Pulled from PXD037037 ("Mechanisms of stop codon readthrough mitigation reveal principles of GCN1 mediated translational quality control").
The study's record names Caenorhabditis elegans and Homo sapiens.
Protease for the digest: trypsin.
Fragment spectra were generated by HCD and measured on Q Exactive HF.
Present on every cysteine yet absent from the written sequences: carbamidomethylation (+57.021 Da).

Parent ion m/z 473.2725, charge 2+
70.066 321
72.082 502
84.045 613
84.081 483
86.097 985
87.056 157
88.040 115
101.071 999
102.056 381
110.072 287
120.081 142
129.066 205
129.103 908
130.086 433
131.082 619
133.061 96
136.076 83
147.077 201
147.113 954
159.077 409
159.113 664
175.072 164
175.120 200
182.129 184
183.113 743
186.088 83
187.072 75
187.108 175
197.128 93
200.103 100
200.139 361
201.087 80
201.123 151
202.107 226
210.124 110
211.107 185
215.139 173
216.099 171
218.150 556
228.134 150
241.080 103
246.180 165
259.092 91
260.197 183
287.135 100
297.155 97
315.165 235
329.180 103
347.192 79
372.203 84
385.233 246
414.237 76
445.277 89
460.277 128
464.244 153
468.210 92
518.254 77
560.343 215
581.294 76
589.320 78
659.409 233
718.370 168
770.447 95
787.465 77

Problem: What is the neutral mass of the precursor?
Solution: That works out to 944.530 Da: (m/z − 1.00728) × 2.

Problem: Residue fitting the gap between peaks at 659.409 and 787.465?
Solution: Gap 128.056: glutamine (Q), residue mass 128.059.

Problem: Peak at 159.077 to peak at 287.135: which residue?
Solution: Peak-to-peak difference 128.058; matches glutamine (Q), residue mass 128.059.

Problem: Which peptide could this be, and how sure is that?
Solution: SAQVSQVVK (prob. 0.99)

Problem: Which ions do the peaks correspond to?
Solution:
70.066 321 ?
72.082 502 immonium V
84.045 613 immonium Q-NH3
84.081 483 immonium K-NH3
86.097 985 ?
87.056 157 ?
88.040 115 ?
101.071 999 immonium Q
102.056 381 ?
110.072 287 ?
120.081 142 ?
129.066 205 ?
129.103 908 y1-H2O
130.086 433 y1-NH3
131.082 619 a2
133.061 96 ?
136.076 83 ?
147.077 201 ?
147.113 954 y1
159.077 409 b2
159.113 664 ?
175.072 164 ?
175.120 200 ?
182.129 184 ?
183.113 743 ?
186.088 83 ?
187.072 75 ?
187.108 175 ?
197.128 93 ?
200.103 100 ?
200.139 361 ?
201.087 80 ?
201.123 151 ?
202.107 226 ?
210.124 110 ?
211.107 185 ?
215.139 173 ?
216.099 171 ?
218.150 556 ?
228.134 150 ?
241.080 103 ?
246.180 165 y2
259.092 91 ?
260.197 183 ?
287.135 100 b3
297.155 97 int. QVS-H2O
315.165 235 int. QVS
329.180 103 ?
347.192 79 ?
372.203 84 ?
385.233 246 y7-H2O++
414.237 76 int. VSQV
445.277 89 ?
460.277 128 ?
464.244 153 ?
468.210 92 ?
518.254 77 ?
560.343 215 y5
581.294 76 ?
589.320 78 ?
659.409 233 y6
718.370 168 ?
770.447 95 y7-NH3
787.465 77 y7

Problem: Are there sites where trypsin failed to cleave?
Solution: There are none.

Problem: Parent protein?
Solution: DNA replication licensing factor mcm-5 (mcm-5, Q21902, Caenorhabditis elegans), residues 142 to 150.

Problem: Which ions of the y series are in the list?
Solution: y1, y2, y5, y6 and y7.